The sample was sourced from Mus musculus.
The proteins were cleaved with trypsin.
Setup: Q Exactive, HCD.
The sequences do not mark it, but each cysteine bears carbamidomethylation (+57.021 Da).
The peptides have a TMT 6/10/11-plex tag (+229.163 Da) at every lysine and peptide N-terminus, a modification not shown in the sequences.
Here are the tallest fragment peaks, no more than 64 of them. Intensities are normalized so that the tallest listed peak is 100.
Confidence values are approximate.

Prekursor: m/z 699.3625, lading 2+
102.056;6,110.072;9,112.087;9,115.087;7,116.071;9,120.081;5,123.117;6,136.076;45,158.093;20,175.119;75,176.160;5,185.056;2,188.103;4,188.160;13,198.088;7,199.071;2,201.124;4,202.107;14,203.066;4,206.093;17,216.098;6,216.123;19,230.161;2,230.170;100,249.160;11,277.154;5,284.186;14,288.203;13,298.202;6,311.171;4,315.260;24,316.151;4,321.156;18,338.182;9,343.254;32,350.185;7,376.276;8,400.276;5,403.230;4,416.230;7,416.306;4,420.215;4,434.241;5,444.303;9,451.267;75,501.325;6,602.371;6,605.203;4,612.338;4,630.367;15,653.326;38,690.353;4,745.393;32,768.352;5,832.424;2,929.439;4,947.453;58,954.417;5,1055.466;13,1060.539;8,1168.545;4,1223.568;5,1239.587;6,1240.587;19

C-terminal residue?
Arginine, written R.

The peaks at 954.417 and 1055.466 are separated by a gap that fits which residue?
With a residue mass of 101.048, threonine (T) matches the gap of 101.049.

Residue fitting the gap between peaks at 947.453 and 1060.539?
Gap of 113.086 observed, consistent with residue mass 113.084 for leucine or isoleucine (L/I).

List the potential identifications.
LTGEDSDLYR
Conf.: 0.99

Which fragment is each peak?
y1 at 175.12 | y2 at 338.18 | y3 at 451.27 | y5 at 653.33 | y6 at 768.35 | y8 at 954.42 | y9 at 1055.47 | b1 at 343.25 | b2 at 444.30 | b3 at 501.33 | b4 at 630.37 | b5 at 745.39 | b6 at 832.42 | b7 at 947.45 | b8 at 1060.54 | y1-17 at 158.09 | y2-17 at 321.16 | y3-17 at 434.24 | b7-18 at 929.44 | a1 at 315.26 | a2 at 416.31 | a4 at 602.37 | p-18^2+ at 690.35 | internal DS-18 at 185.06 | internal DS at 203.07 | internal LY-28 at 249.16 | internal LY at 277.15 | internal SDL at 316.15 | imm(E) at 102.06 | imm(R-17) at 112.09 | imm(Y) at 136.08 | whole tag at 230.17

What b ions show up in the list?
b1, b2, b3, b4, b5, b6, b7 and b8.

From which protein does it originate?
Immunoglobulin-like and fibronectin type III domain-containing protein 1 (Igfn1, Q3KNY0), residues 251 to 260.

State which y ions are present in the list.
y1, y2, y3, y5, y6, y8 and y9.